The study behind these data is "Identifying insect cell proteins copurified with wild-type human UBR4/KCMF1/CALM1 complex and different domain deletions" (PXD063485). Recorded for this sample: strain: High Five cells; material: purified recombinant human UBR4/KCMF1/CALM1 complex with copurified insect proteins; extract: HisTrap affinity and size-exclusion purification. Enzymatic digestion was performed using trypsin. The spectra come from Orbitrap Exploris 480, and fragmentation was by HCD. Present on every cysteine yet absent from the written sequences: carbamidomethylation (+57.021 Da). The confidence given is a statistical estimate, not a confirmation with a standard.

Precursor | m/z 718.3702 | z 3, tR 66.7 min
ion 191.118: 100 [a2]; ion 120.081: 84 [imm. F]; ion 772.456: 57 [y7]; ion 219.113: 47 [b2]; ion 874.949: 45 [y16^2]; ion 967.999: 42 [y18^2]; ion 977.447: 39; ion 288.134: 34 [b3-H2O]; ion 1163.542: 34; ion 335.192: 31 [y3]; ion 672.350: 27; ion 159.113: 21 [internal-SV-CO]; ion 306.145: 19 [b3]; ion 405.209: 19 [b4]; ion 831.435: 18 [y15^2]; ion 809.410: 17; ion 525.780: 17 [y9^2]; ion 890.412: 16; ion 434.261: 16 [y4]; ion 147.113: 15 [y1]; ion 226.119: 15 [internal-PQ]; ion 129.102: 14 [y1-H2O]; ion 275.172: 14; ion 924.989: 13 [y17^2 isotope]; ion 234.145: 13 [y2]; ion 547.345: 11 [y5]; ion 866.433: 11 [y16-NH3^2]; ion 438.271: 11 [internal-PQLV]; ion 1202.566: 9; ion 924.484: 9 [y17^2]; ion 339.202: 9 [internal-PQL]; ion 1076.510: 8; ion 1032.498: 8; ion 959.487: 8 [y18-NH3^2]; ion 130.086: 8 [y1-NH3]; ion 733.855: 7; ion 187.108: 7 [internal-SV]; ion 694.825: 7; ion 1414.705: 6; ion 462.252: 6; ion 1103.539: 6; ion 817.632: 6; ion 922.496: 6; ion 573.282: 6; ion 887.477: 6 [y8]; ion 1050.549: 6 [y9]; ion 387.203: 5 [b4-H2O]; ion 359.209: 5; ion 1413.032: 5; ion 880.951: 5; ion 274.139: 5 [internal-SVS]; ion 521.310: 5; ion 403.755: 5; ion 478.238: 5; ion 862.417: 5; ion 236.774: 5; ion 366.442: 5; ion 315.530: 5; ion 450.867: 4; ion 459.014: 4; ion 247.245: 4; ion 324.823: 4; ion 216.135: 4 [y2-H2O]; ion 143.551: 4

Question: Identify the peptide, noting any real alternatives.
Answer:
* AFSVSGVRQGNYDPQLVTSK | 0.99